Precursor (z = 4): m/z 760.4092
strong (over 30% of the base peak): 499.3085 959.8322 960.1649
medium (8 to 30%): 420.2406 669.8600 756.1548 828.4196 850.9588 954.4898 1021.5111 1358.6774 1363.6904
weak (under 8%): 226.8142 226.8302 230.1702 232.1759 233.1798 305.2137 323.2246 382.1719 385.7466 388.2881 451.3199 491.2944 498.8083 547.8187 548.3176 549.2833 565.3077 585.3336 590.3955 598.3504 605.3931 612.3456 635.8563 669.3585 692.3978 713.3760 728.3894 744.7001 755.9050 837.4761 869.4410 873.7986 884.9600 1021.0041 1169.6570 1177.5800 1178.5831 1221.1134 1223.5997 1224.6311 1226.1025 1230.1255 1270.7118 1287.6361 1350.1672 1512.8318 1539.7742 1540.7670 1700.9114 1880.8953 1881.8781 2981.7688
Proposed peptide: (+304.21)-DEK(+304.21)NQDSTELTGDINYRK(+304.21)
P(correct): 0.99
PTMs: a TMTpro tag on the N-terminus, a TMTpro tag on K3 and a TMTpro tag on K18; Calculated monoisotopic mass: 3037.6138 Da; Backbone bonds with an ion: 14 of 17; Species: Bdellovibrio bacteriovorus; Order not fixed by the main ion series: G12-D13, I14-N15, Y16-R17
Marked peaks: 451.32 y1 | 385.75 y3 2+ | 499.31 y5 2+ | 1169.66 y7 | 585.33 y7 2+ | 1270.71 y8 | 635.86 y8 2+ | 692.40 y9 2+ | 1512.83 y10 | 1700.91 y12 | 850.96 y12 2+ | 873.80 y17 3+ | 420.24 b1 | 549.28 b2 | 491.29 b3 2+ | 548.32 b4 2+ | 612.35 b5 2+ | 669.86 b6 2+ | 713.38 b7 2+ | 828.42 b9 2+ | 884.96 b10 2+ | 1021.51 b13 2+ | 590.40 y2-NH3 | 547.82 y6-H2O 2+ | 1021.00 y15-NH3 2+ | 755.91 precursor-H2O 4+ | 756.15 precursor-NH3 4+ | 305.21 tag ion

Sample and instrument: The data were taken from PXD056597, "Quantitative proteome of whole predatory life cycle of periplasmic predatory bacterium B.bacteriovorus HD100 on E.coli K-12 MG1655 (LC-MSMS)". Derived from Bdellovibrio bacteriovorus HD100. The protease used was trypsin. Acquired on Orbitrap Fusion Lumos.